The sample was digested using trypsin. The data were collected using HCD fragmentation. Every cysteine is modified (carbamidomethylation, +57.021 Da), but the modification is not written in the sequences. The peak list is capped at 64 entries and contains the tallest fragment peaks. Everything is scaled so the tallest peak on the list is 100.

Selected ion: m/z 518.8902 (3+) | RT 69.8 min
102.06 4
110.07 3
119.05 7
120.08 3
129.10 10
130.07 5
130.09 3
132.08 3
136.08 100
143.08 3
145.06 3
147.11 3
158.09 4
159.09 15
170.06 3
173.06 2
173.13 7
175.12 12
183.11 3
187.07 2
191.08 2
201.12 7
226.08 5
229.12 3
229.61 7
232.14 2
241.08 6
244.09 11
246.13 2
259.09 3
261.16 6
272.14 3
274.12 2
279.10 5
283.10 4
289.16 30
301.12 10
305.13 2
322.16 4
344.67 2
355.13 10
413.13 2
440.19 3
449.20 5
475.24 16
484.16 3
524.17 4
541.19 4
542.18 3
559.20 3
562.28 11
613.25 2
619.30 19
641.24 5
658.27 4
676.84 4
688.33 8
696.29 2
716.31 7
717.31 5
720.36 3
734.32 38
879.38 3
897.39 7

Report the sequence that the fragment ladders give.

The precursor ion (m/z 518.8902, charge 3+) has a neutral mass of 1553.649 Da.

With water plus a proton (19.018) as the starting point, the y ladder from the C-terminus reads:
y1 175.12: +156.10 = R
y2 232.14: +57.02 = G
y3 289.16: +57.02 = G
y4 475.24: +186.08 = W
y5 562.28: +87.04 = S
y6 619.30: +57.02 = G
y7 734.32: +115.02 = tentatively D
y8 897.39: +163.07 = Y
Difference between MH+ and the last y ion: 657.27 = an unresolved gap

b series, read from the N-terminus, beginning at a proton (1.007):
b2 259.09: +258.08 = tentatively E + E
b 559.20: +300.11 = perhaps H + Y, or N + W (order unknown)
b 658.27: +99.07 = V

Combined: [258.08][300.11]VY[115.02]GSWGGR. These steps give only the mass of each gap.

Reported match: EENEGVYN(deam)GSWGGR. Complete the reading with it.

EE accounts for the 258.08 gap (calc. 258.085).
NEG accounts for the 300.11 gap (calc. 300.107).
N(deam) accounts for the 115.02 gap (calc. 115.027).
The whole peptide comes to 1553.638 Da, against 1553.649 measured.

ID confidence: almost certain, 99%
Peak labels: a1 at 102.06, imm. Y at 136.08, int GS at 145.06, y1-NH3 at 158.09, imm. W at 159.09, int N(deam)G at 173.06, y1 at 175.12, int EG at 187.07, int EN-H2O at 226.08, y4-NH3++ at 229.61, y2 at 232.14, b2-H2O at 241.08, int EN at 244.09, int SW-CO at 246.13, b2 at 259.09, y3-NH3 at 272.14, int SW at 274.12, int YN(deam) at 279.10, int NEG-H2O at 283.10, y3 at 289.16, int NEG at 301.12, b3-H2O at 355.13, y8-H2O++ at 440.19, y8++ at 449.20, y4 at 475.24, b5-H2O at 541.19, b5-NH3 at 542.18, b5 at 559.20, y5 at 562.28, y6 at 619.30, b6-NH3 at 641.24, b6 at 658.27, y7-H2O at 716.31, y7 at 734.32, y8-H2O at 879.38, y8 at 897.39